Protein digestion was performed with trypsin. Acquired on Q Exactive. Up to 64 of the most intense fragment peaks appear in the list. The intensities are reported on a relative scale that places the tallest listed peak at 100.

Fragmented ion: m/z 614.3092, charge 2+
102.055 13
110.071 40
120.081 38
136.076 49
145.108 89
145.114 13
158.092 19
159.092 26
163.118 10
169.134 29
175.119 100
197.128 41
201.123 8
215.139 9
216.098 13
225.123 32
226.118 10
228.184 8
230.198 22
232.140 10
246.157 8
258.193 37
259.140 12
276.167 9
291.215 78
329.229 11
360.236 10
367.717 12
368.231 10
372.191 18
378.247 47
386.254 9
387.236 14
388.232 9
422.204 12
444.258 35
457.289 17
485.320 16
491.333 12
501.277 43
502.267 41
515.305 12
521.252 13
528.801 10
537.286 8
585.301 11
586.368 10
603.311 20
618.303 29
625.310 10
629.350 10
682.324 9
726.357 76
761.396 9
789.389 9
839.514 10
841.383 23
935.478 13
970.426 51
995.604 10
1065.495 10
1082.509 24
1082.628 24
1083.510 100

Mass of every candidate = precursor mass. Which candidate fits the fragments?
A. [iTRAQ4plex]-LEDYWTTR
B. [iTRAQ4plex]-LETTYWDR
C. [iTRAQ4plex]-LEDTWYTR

The peptide is [iTRAQ4plex]-LEDTWYTR (C).

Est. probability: 0.99
Ion assignments:
| m/z | ion |
|---|---|
| 102.055 | imm E |
| 136.076 | imm Y |
| 145.108 | whole tag |
| 158.092 | y1-NH3 |
| 159.092 | imm W |
| 175.119 | y1 |
| 230.198 | a1 |
| 258.193 | b1 |
| 259.140 | y2-NH3 |
| 276.167 | y2 |
| 387.236 | b2 |
| 422.204 | y3-NH3 |
| 502.267 | b3 |
| 585.301 | b4-H2O |
| 603.311 | b4 |
| 625.310 | y4 |
| 726.357 | y5 |
| 761.396 | a5 |
| 789.389 | b5 |
| 841.383 | y6 |
| 970.426 | y7 |